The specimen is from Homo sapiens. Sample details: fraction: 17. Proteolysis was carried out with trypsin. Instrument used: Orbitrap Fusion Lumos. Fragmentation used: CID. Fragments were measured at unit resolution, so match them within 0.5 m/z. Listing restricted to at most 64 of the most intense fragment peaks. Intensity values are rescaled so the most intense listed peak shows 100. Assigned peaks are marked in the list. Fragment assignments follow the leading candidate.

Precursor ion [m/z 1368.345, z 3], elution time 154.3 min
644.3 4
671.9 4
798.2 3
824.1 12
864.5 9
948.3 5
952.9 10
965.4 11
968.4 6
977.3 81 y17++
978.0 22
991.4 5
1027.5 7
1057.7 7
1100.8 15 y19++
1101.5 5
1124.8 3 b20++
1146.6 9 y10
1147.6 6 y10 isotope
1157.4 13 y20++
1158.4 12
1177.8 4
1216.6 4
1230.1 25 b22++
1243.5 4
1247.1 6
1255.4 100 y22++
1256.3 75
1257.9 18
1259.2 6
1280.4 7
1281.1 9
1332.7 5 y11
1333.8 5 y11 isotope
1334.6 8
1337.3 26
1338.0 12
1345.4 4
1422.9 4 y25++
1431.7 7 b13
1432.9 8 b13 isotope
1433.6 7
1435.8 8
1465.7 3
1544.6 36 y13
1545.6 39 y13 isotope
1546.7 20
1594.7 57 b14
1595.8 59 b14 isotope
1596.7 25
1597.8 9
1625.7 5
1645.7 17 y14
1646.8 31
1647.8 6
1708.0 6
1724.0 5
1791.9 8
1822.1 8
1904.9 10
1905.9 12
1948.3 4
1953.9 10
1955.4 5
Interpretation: [TMT6plex]-SNGLGPVM[Oxidation]SGNTAYPVISC[Carbamidomethyl]PPLTPDWGVQDVWSSLR
ID confidence: 90%
Mods: a TMT 6/10/11-plex tag on the N-terminus, oxidation on M8 and carbamidomethylation on C19 | Elemental formula: C179[13C]4H281N46[15N]O56S2 | Calculated monoisotopic mass: 4102.0131 Da | Share of listed intensity explained: 50% | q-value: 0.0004 | Source protein: Bifunctional phosphoribosylaminoimidazole carboxylase/phosphoribosylaminoimidazole succinocarboxamide synthetase (PAICS, P22234) | Protein's organism: Homo sapiens | Measured neutral mass: 4102.013 Da | Order taken from the database: S1-N11, T12-A13, P15-V16, S18-C19, P21-L22, P24-D25, G27-R36